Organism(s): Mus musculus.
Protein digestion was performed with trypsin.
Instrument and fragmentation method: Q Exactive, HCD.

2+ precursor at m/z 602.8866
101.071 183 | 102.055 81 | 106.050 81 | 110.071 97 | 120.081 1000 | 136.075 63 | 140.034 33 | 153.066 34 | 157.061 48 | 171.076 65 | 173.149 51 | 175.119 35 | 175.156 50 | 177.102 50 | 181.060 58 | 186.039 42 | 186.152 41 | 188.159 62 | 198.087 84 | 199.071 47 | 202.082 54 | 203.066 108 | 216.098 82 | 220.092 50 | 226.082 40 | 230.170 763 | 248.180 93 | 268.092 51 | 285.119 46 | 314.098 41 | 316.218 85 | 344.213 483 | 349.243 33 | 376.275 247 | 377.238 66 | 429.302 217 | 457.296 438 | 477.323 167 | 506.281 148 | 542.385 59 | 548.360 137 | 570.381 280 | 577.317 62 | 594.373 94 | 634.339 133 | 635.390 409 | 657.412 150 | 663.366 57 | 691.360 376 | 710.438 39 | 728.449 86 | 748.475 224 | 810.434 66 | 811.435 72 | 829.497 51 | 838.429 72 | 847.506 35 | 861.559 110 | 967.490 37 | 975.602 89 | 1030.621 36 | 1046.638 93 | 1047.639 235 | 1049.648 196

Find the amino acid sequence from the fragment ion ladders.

A neutral mass of 1203.759 Da follows from the precursor at m/z 602.8866 with charge 2+.

y series, C-terminal residue first, counted from water plus a proton (19.018):
y1 376.275: +357.257 = K(+229.16)
y2 477.323: +101.048 = T
y3 548.360: +71.037 = A
y4 635.390: +87.030 = S
y5 748.475: +113.085 = L/I
y6 861.559: +113.084 = L/I
Spacing between the final y ion and MH+: 343.21 = N with the terminal +229.16

b ladder from the N-terminus, baseline proton = 1.007:
b1 344.213: +343.206 = N with the terminal +229.16
b2 457.296: +113.083 = L/I
b3 570.381: +113.085 = L/I
b4 657.412: +87.031 = S
b5 728.449: +71.037 = A
b6 829.497: +101.048 = T
Subtract the last b ion from the whole peptide (MH+, less water): 357.26 = K(+229.16)

Calculated mass 1203.759 Da; matched peptide [TMT6plex]-NLISATK[TMT6plex]. Caveat: nothing in these steps tells L from I.

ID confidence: very high
Matched peaks: cleaved tag at 230.170, a1 at 316.218, b1 at 344.213, y1 at 376.275, a2 at 429.302, b2 at 457.296, y2 at 477.323, a3 at 542.385, y3 at 548.360, b3 at 570.381, parent-NH3²⁺ at 594.373, y4 at 635.390, b4 at 657.412, b5-H2O at 710.438, b5 at 728.449, y5 at 748.475, b6 at 829.497, y6 at 861.559